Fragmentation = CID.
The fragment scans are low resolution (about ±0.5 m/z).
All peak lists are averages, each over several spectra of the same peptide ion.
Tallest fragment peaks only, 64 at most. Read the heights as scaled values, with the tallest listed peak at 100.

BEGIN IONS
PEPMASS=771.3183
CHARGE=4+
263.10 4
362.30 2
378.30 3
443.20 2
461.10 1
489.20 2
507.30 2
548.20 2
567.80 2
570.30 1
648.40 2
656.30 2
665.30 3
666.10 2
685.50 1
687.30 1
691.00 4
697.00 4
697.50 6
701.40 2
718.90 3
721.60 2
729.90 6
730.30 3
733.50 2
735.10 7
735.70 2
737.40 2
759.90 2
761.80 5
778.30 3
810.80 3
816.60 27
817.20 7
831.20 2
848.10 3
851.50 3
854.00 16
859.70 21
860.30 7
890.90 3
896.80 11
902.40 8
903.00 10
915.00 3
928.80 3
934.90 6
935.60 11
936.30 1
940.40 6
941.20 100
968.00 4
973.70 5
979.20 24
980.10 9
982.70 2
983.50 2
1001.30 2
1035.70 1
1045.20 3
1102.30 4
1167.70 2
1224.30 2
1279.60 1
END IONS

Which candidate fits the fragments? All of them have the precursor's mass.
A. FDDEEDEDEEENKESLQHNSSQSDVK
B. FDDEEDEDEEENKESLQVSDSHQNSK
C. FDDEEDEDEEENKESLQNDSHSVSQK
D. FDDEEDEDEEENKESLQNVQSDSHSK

FDDEEDEDEEENKESLQNDSHSVSQK, option C. Tally of matched b and y ions: 19 for A, 19 for B, 24 for C and 19 for D.

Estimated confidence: 0.99
Fragment annotation: 263.10 (b2); 378.30 (b3); 665.30 (y12++); 729.90 (y13++); 816.60 (y21+++); 859.70 (y22+++); 896.80 (y23-H2O+++ or y23-NH3+++); 941.20 (y24+++); 979.20 (y25+++); 1102.30 (y19++); 1224.30 (y21++)